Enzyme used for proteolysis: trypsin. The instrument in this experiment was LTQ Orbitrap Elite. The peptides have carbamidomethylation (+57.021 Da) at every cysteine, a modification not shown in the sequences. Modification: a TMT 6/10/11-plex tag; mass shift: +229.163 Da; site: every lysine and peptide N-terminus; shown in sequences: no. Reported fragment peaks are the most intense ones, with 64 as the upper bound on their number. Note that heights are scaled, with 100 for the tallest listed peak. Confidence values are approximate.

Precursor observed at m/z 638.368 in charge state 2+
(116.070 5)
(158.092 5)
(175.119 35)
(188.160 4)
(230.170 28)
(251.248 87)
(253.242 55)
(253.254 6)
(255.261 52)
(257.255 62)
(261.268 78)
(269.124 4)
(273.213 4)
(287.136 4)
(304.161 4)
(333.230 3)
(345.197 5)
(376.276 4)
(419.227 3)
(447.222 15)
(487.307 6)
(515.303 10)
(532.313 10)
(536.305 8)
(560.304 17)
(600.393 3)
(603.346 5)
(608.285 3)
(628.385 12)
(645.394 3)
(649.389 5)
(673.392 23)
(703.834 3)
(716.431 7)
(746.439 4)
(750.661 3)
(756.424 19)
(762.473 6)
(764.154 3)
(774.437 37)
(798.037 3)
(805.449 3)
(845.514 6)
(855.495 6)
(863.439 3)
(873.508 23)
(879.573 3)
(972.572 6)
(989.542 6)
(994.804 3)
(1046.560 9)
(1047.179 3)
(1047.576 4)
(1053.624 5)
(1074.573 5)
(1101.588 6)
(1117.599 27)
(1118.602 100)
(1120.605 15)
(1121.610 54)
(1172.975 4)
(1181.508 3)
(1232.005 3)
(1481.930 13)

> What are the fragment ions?
175.119 is y1, 304.161 is y2, 603.346 is y5, 716.431 is y6, 989.542 is y8, 447.222 is b2, 560.304 is b3, 673.392 is b4, 774.437 is b5, 873.508 is b6, 972.572 is b7, 158.092 is y1-NH3, 287.136 is y2-NH3, 756.424 is b5-H2O, 855.495 is b6-H2O, 419.227 is a2, 532.313 is a3, 645.394 is a4, 746.439 is a5, 845.514 is a6, 230.170 is intact tag

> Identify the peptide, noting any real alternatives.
{"GCILTVVER": "99%"}